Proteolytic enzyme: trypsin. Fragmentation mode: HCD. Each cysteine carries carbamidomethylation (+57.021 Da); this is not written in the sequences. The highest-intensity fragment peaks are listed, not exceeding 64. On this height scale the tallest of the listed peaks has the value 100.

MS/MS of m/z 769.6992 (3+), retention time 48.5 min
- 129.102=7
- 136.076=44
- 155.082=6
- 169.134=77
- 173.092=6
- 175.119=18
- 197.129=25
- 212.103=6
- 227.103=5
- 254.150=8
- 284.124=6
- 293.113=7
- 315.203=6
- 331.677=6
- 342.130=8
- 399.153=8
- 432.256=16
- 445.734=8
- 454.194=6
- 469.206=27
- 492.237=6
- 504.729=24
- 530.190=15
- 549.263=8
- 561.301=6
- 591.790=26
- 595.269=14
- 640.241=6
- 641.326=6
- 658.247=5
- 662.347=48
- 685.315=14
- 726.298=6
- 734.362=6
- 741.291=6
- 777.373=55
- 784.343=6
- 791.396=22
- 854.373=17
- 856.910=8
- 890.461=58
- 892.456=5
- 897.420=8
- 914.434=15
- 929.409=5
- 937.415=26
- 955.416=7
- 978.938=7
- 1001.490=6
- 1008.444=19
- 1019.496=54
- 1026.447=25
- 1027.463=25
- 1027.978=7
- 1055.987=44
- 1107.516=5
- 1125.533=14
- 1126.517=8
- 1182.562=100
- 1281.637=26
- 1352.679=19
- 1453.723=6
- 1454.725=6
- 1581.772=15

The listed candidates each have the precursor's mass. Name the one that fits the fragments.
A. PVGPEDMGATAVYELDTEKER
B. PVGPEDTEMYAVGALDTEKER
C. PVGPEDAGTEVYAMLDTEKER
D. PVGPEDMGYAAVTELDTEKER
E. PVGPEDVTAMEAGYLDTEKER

A

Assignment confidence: 99%
Assigned peaks: [(136.076, "Imm-Y"), (155.082, "GP internal"), (169.134, "a2"), (173.092, "AT internal"), (175.119, "y1"), (197.129, "b2"), (227.103, "PE internal"), (254.150, "b3"), (284.124, "GPE internal"), (293.113, "YE internal"), (331.677, "y5(2+)"), (342.130, "PED internal"), (399.153, "GPED internal"), (432.256, "y3"), (445.734, "y7(2+)"), (530.190, "PEDMG internal"), (561.301, "y4"), (591.790, "y9(2+)"), (595.269, "b6"), (641.326, "y10(2+)"), (662.347, "y5"), (685.315, "y18(3+)"), (777.373, "y6"), (791.396, "y14(2+)"), (854.373, "b9"), (856.910, "y15(2+)"), (890.461, "y7"), (914.434, "y16(2+)"), (937.415, "b10-18"), (955.416, "b10"), (978.938, "y17(2+)"), (1001.490, "y8-18"), (1008.444, "b11-18"), (1019.496, "y8"), (1026.447, "b11"), (1027.463, "y18(2+)"), (1055.987, "y19(2+)"), (1107.516, "b12-18"), (1125.533, "b12"), (1182.562, "y9"), (1281.637, "y10"), (1352.679, "y11"), (1453.723, "y12"), (1454.725, "y12 iso1"), (1581.772, "y14")]